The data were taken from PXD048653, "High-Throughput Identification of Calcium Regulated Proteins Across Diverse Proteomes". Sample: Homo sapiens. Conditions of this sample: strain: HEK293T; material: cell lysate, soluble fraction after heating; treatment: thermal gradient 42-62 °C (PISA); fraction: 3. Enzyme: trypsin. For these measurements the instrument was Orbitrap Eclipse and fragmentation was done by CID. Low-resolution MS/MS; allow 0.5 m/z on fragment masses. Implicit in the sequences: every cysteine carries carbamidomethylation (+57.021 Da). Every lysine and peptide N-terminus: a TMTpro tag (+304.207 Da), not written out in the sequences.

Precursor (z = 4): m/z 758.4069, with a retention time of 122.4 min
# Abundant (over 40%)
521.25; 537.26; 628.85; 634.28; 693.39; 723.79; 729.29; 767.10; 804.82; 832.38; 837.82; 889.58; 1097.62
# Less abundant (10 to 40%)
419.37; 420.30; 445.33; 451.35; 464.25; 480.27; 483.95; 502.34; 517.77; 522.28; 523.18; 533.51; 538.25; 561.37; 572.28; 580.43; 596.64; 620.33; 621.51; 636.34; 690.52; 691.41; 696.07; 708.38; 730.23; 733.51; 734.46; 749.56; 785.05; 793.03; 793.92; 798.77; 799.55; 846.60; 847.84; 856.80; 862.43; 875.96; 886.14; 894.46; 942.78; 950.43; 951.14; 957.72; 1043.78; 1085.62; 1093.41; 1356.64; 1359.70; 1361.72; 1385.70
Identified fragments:
464.25 y4
521.25 y5 +G
620.33 y6 +V
733.51 y7 +L
846.60 y8 +I
1359.70 y13
723.79 y14++ +S
1097.62 y18++
886.14 y22+++
793.03 b9++
950.43 b12++ +SDI
1043.78 b14++ +GE
1093.41 b15++ +V
522.28 y5 isotope
621.51 y6 isotope
734.46 y7 isotope
Proposed sequence: AM[+15.9949]QDAEVSKSDIGEVILVGGMTR
Confidence: 0.99
Not ruled out: none found
Modifications: oxidation on M2 | Chemical formula: C116[13C]14H222N30[15N]4O43S2 | Error: -1.2 ppm | Share of listed intensity explained: 27% | Bond coverage: 11 of 22 | Protein's organism: Homo sapiens | Order not fixed by the main ion series: M2-A5, E6-K9, D11-I12, G13-E14, G20-R23